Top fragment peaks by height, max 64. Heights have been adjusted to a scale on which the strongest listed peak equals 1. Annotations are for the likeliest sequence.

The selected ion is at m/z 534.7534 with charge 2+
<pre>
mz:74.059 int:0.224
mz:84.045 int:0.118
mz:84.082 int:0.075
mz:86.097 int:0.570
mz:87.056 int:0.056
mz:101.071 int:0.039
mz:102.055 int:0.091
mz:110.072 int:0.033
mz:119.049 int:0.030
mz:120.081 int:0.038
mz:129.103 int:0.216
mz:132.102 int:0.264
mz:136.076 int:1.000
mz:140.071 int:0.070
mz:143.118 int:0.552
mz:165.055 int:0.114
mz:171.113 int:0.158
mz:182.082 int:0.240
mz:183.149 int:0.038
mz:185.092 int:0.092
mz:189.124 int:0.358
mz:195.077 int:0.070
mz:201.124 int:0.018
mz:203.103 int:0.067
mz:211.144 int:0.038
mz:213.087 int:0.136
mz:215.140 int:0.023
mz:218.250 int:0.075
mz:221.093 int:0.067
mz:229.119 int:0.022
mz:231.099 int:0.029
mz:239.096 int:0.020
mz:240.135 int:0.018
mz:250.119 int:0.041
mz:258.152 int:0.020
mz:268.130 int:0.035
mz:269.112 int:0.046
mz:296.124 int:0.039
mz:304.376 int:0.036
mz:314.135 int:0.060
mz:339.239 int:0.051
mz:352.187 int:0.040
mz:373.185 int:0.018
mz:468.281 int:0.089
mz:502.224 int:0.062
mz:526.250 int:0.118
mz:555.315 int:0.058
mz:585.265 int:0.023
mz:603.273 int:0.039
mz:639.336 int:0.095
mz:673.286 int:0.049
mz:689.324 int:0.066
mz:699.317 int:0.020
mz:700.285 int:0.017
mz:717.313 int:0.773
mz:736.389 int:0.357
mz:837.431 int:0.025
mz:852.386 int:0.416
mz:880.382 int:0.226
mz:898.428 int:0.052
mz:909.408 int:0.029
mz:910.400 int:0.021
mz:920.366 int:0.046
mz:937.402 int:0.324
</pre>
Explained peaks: 132.102 [y1+] | 189.124 [y2+] | 352.187 [y3+] | 258.152 [b2+] | 373.185 [b3+] | 502.224 [b4+] | 603.273 [b5+] | 717.313 [b6+] | 880.382 [b7+] | 937.402 [b8+] | 171.113 [y2-H2O+] | 585.265 [b5-H2O+] | 700.285 [b6-NH3+] | 920.366 [b8-NH3+] | 74.059 [a1+] | 689.324 [a6+] | 852.386 [a7+] | 909.408 [a8+] | 203.103 [internal-ET-CO] | 213.087 [internal-ET-H2O] | 221.093 [internal-YG] | 231.099 [internal-ET] | 84.045 [E-H2O immonium] | 86.097 [L/I immonium] | 87.056 [N immonium] | 102.055 [E immonium] | 136.076 [Y immonium]
Proposed sequence: TRDETNYGI
Confidence: firm, 99%
Monoisotopic mass: 1067.4884 Da
Bond coverage: 7 of 8
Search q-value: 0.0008

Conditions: Sample from Homo sapiens. These peptides were analyzed without prior protease digestion. The measurements were made on orbitrap.